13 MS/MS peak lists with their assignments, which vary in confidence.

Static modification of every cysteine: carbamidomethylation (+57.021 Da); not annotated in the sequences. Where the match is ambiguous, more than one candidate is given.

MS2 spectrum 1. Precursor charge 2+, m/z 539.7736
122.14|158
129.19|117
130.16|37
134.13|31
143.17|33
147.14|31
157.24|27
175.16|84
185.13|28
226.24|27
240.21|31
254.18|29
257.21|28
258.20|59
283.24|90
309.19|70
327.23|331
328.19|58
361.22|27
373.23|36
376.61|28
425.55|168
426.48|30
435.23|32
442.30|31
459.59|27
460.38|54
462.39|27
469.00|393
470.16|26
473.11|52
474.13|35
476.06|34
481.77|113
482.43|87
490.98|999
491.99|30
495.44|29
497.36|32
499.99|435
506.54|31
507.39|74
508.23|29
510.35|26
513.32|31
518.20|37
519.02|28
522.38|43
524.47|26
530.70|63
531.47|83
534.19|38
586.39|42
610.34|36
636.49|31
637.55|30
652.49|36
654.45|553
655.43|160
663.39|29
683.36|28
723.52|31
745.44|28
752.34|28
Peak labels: 175.16 y(1) +R, 361.22 y(3) +SV, 460.38 y(4) +V, 654.45 y(6) +PP, 258.20 b(2) +RT, 522.38 b(4) +S(ph)P, 257.21 y(2)-17, 442.30 y(4)-18, 636.49 y(6)-18, 723.52 y(7)-98, 240.21 b(2)-18, 327.23 b(3)-98, 129.19 a(1), 490.98 precursor-98^2, 655.43 y(6) 13C
Possible sequences:
* RTS(ph)PPVSVR: 95%
Mods: phosphorylation on S3
Cleavages seen: 6 of 8

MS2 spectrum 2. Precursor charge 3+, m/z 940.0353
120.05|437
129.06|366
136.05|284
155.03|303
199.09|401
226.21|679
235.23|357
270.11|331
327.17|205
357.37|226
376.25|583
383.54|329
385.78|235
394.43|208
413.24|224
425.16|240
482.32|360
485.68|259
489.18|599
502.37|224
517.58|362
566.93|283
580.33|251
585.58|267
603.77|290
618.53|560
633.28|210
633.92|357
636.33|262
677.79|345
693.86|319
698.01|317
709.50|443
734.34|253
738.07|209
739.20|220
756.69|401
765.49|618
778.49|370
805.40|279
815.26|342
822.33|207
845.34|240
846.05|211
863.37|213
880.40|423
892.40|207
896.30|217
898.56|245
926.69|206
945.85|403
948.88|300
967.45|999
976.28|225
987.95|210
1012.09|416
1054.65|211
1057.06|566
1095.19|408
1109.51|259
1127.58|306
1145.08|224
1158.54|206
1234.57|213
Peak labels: nothing assigned
Possible sequences: none found

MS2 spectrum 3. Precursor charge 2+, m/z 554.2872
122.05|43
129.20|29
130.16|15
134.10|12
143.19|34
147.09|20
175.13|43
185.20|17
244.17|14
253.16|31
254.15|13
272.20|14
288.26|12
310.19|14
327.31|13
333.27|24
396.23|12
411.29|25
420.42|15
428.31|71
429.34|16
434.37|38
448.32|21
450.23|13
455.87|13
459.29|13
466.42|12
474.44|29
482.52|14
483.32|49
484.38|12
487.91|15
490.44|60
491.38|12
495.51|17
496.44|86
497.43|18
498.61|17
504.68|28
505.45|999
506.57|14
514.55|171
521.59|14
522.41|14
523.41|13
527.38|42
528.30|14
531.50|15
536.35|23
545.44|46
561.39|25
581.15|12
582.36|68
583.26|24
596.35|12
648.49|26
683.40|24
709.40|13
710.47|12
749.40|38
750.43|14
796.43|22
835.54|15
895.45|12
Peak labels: 175.13 y(1) +R, 683.40 y(7)-98, 796.43 y(8)-98, 749.40 b(8)-17, 505.45 precursor-98^2, 545.44 precursor-18^2, 750.43 b(8)-17 13C
Possible sequences:
* GRLAPLASS(ph)R: 75%
* GRLAPLAS(ph)SR: 20%

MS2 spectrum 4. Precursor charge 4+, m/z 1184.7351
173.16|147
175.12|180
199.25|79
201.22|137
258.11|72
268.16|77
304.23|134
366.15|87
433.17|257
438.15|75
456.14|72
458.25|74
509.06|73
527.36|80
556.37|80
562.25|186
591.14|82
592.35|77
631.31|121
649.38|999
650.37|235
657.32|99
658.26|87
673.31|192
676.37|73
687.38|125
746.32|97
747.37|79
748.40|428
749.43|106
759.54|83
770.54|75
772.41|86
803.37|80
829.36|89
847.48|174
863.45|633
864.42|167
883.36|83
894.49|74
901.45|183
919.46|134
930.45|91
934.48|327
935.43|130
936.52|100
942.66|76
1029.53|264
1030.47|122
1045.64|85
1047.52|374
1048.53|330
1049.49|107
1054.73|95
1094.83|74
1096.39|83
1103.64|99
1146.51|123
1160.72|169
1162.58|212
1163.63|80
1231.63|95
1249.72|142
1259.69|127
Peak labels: nothing assigned
Possible sequences: no confident match

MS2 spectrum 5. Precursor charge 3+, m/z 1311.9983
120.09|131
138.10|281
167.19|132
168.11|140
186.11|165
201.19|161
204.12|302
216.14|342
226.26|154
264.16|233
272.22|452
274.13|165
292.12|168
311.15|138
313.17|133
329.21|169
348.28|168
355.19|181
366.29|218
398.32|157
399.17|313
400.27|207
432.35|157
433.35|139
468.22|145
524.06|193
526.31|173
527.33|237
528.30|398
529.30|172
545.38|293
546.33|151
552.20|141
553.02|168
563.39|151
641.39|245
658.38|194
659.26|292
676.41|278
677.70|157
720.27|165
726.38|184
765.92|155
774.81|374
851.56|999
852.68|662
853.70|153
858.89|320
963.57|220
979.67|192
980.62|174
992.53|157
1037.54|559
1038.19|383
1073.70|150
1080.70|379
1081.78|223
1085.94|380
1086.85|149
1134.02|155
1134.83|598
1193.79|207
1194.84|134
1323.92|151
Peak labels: 272.22 y(2) +PR, 400.27 y(3) +Q, 528.30 y(4) +Q, 641.39 y(5) +L, 851.56 y(7) +PL, 1080.70 y(9) +TQ, 1193.79 y(10) +L, 774.81 y(13)^2 +PQE, 1037.54 y(18)^2, 1085.94 y(19)^2 +P, 1134.02 y(20)^2 +P, 216.14 b(2) +SQ, 329.21 b(3) +L, 563.39 b(5) +SF, 676.41 b(6) +L, 311.15 b(3)-18, 398.32 b(4)-18, 545.38 b(5)-18, 658.38 b(6)-18, 979.67 y(8) or b(19)-98^2, 120.09 immonium F, 529.30 y(4) 13C, 852.68 y(7) 13C, 1081.78 y(9) 13C, 1194.84 y(10) 13C
Possible sequences:
* SQLSFLPTEAQAQVS(ph)PPPPYPAPQELTQPLLQQPR: 90%
* SQLSFLPT(ph)EAQAQVSPPPPYPAPQELTQPLLQQPR: 10%
Mods: phosphorylation on S15
Cleavages seen: 15 of 34

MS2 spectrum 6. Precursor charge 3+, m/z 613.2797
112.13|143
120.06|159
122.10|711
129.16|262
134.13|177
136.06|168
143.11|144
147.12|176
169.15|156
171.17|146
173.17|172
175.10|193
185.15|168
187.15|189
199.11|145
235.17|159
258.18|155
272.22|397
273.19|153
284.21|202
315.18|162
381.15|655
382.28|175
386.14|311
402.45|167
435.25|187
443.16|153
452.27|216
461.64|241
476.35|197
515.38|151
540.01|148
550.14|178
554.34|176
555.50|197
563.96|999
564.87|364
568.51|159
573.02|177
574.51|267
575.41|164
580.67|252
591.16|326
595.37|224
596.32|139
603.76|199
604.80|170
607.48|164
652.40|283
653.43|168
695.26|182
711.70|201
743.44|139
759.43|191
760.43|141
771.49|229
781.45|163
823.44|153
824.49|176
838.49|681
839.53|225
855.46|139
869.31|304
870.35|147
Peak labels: 147.12 y(1) +K, 284.21 y(2) +H, 381.15 y(3) +P, 452.27 y(4) +A, 652.40 y(6) +SL, 781.45 y(7) +E, 838.49 y(8) +G, 476.35 y(9)^2 +L, 258.18 b(2) +TR, 129.16 y(1)-18, 591.16 b(5)-98, 869.31 b(7)-18 or y(15)^2, 580.67 precursor-98^3, 607.48 precursor-18^3, 382.28 y(3) 13C, 839.53 y(8) 13C
Possible sequences:
* TRS(ph)PS(ph)PTLGESLAPHK: 35%
* T(ph)RSPS(ph)PTLGESLAPHK: 35%
* T(ph)RS(ph)PSPTLGESLAPHK: 25%

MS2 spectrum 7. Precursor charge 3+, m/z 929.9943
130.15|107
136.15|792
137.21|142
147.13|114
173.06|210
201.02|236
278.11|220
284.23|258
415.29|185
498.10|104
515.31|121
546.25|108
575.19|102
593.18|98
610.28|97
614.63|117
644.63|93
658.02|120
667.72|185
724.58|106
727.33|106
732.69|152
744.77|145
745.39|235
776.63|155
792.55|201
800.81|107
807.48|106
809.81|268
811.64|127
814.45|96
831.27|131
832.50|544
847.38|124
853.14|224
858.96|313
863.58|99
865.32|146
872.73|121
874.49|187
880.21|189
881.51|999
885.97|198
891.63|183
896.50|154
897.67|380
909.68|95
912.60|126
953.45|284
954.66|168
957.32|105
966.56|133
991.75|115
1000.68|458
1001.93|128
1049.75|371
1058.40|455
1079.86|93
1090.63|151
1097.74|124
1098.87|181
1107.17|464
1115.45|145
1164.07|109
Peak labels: 147.13 y(1) +Q, 284.23 y(2) +H, 515.31 y(4) +CA, 896.50 y(8), 953.45 y(9) +G, 1090.63 y(10) +H, 658.02 y(12)^2 +SH, 744.77 y(14)^2 +SS, 809.81 y(15)^2 +E, 1098.87 y(19)^2, 863.58 y(22)^3 +YND, 201.02 b(2) +EA, 593.18 b(5) +YND, 881.51 b(23)^3, 130.15 y(1)-17, 498.10 y(4)-17, 1049.75 y(19)-98^2, 1107.17 y(20)-98^2, 1164.07 y(21)-98^2, 575.19 b(5)-18, 173.06 a(2), 732.69 y(19)^3 or b(13)-98^2, 897.67 precursor-98^3, 136.15 immonium Y
Possible sequences:
* EAYNDS(ph)S(ph)DEESSSHHGPGVQCAHQ: 50%
* EAYNDSSDEESS(ph)S(ph)HHGPGVQCAHQ: 10%
* EAYNDSSDEES(ph)S(ph)SHHGPGVQCAHQ: 5%
* EAYNDS(ph)SDEES(ph)SSHHGPGVQCAHQ: 5%

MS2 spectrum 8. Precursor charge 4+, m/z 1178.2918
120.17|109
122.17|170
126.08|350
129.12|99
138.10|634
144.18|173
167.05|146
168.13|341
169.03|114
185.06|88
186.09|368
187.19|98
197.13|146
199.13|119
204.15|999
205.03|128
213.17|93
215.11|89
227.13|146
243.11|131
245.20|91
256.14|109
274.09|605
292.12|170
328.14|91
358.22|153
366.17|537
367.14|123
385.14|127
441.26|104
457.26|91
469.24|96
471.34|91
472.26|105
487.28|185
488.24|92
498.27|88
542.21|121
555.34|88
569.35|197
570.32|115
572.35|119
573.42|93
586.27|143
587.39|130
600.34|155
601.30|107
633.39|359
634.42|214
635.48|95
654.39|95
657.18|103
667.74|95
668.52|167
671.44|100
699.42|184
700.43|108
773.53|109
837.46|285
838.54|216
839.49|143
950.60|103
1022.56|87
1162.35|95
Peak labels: nothing assigned
Possible sequences: no confident match

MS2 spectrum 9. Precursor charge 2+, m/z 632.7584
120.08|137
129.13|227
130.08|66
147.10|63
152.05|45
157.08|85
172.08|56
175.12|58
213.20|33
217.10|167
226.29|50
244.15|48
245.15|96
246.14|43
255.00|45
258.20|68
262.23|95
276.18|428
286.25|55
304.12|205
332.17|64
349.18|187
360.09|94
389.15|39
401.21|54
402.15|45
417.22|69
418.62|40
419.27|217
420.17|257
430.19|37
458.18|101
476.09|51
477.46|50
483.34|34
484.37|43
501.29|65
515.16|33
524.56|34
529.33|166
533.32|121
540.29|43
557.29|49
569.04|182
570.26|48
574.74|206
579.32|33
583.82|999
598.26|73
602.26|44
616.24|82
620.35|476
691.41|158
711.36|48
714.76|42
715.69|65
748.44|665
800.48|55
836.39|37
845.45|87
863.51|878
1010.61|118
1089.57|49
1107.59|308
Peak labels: 147.10 y(1) +K, 262.23 y(2) +D, 349.18 y(3) +S, 420.17 y(4) +A, 533.32 y(5) +L, 620.35 y(6) +S, 691.41 y(7) +A, 748.44 y(8) +G, 863.51 y(9) +D, 1010.61 y(10) +F, 255.00 b(2) +SS(ph), 129.13 y(1)-18, 244.15 y(2)-18, 245.15 y(2)-17, 332.17 y(3)-17, 540.29 y(11)-98^2, 157.08 b(2)-98, 304.12 b(3)-98, 419.27 b(4)-98, 476.09 b(5)-98, 845.45 b(8) or y(9)-18, 583.82 precursor-98^2, 120.08 immonium F
Possible sequences:
* SS(ph)FDGASLASDK: 70%
* S(ph)SFDGASLASDK: 30%

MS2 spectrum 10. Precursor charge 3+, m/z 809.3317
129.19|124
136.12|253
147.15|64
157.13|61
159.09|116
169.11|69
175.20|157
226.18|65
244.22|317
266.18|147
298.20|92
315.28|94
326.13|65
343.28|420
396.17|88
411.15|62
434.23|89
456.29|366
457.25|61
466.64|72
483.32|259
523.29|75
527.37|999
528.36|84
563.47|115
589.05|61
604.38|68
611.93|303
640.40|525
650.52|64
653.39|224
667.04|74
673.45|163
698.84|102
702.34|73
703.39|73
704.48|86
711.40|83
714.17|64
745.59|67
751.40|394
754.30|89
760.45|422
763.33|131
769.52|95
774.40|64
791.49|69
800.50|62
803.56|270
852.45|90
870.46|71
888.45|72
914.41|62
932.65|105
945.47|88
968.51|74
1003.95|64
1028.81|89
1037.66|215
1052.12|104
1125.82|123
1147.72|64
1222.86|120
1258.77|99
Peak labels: 175.20 y(1) +R, 343.28 y(3) +PA, 456.29 y(4) +L, 527.37 y(5) +A, 640.40 y(6) +L, 803.56 y(7) +Y, 932.65 y(8) +E, 315.28 b(2) +WK, 968.51 b(7), 157.13 y(1)-18, 298.20 b(2)-17, 870.46 b(7)-98, 698.84 b(11)-98^2, 763.33 b(12)-98^2, 136.12 immonium Y, 159.09 immonium W, 457.25 y(4) 13C, 528.36 y(5) 13C
Possible sequences:
* WKS(ph)EEEVES(ph)DDEYLALPAR: 99%
Mods: phosphorylation on S3 and phosphorylation on S9
Cleavages seen: 9 of 18

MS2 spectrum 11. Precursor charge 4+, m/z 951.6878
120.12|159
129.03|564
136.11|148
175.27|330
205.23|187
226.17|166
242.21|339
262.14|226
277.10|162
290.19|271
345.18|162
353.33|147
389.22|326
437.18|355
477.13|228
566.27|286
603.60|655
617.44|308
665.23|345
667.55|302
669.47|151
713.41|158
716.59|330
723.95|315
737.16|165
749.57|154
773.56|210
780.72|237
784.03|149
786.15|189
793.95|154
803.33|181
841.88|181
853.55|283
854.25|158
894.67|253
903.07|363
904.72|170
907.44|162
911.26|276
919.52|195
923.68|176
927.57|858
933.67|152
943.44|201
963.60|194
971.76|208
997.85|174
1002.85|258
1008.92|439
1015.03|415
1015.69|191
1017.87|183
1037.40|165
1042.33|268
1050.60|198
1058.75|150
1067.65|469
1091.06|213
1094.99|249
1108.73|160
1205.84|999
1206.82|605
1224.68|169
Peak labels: 175.27 y(1) +R, 389.22 y(3) +VD, 617.44 y(5) +ID, 716.59 y(6) +V, 853.55 y(7) +H, 477.13 y(8)^2 +V, 1108.73 y(10) +GV, 1205.84 y(11) +P, 603.60 y(11)^2, 667.55 y(12)^2 +K, 723.95 y(13)^2 +L, 780.72 y(14)^2 +I, 894.67 y(16)^2 +DL, 1002.85 y(18)^2 +TD, 971.76 y(25)^3, 1008.92 b(16)^2, 437.18 b(4)-98, 566.27 b(5)-98, 665.23 b(6)-98, 1017.87 b(17)-98^2, 290.19 y(2) or b(3)-98, 927.57 precursor-98^4, 136.11 immonium Y, 1206.82 y(11) 13C
Possible sequences:
* GS(ph)YM(ox)EVEDNRS(ph)QVETDDLILKPGVVHVIDVDR: 70%
* GS(ph)YM(ox)EVEDNRSQVET(ph)DDLILKPGVVHVIDVDR: 25%
* GSYM(ox)EVEDNRS(ph)QVET(ph)DDLILKPGVVHVIDVDR: 5%

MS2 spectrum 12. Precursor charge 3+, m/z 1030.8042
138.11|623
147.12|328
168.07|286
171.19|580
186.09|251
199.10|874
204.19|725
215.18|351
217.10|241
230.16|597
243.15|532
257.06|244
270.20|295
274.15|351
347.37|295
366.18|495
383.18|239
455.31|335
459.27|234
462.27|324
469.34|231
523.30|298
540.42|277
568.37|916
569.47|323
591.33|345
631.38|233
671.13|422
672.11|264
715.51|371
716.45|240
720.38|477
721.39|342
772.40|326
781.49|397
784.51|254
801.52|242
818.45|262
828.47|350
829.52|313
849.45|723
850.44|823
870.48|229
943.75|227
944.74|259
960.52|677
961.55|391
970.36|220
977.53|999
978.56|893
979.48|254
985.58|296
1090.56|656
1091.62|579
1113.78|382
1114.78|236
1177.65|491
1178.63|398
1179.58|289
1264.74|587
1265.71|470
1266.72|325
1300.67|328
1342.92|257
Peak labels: 147.12 y(1) +K, 347.37 y(3) +SL, 462.27 y(4) +D, 591.33 y(5) +E, 720.38 y(6) +E, 849.45 y(7) +E, 977.53 y(8) +Q, 1090.56 y(9) +I, 1177.65 y(10) +S, 1264.74 y(11) +S, 818.45 y(14)^2 +ELE, 199.10 b(2) +VV, 270.20 b(3) +A, 455.31 b(5) +GQ, 568.37 b(6) +I, 715.51 b(7) +F, 828.47 b(8) +L, 171.19 a(2), 540.42 a(6), 569.47 b(6) 13C, 1178.63 y(10) 13C, 1265.71 y(11) 13C
Possible sequences:
* VVAGQIFLDS(ph)EESELESSIQEEEDSLK: 55%
* VVAGQIFLDSEES(ph)ELESSIQEEEDSLK: 40%

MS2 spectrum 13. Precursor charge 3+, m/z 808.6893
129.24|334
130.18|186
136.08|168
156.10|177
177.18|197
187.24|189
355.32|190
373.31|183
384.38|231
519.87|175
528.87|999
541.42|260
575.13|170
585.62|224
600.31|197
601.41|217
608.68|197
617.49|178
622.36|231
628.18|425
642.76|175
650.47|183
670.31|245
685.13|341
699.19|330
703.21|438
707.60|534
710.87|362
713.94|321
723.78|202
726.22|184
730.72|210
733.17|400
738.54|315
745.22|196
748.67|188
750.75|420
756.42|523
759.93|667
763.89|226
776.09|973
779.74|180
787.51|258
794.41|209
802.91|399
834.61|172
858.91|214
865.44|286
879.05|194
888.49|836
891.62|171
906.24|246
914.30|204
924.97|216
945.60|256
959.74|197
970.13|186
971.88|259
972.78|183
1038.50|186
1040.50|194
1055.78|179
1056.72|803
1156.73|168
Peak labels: 373.31 y(3) +PEK, 787.51 y(6) +EER, 888.49 y(7) +T, 959.74 y(8) +A, 1056.72 y(9) +P, 528.87 y(9)^2, 650.47 y(11)^2 +EN, 971.88 y(17)^2, 1055.78 y(18)^2 +S(ph), 187.24 b(2) +VS, 794.41 b(7), 628.18 b(11)^2, 685.13 b(12)^2 +N, 733.17 b(13)^2 +P, 129.24 y(1)-18, 355.32 y(3)-18, 1038.50 y(9)-18, 384.38 b(4)-98, 776.09 precursor-98^3, 802.91 precursor-18^3
Possible sequences:
* VSQS(ph)PSKDSEENPATEERPEK: 85%
* VSQSPS(ph)KDSEENPATEERPEK: 5%
Mods: phosphorylation on S4
Cleavages seen: 11 of 20

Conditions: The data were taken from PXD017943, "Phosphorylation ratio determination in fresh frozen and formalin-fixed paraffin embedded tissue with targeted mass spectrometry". The material is from Homo sapiens. The instrument used was Orbitrap Fusion Lumos. Fragments were measured at unit resolution, so match them within 0.5 m/z.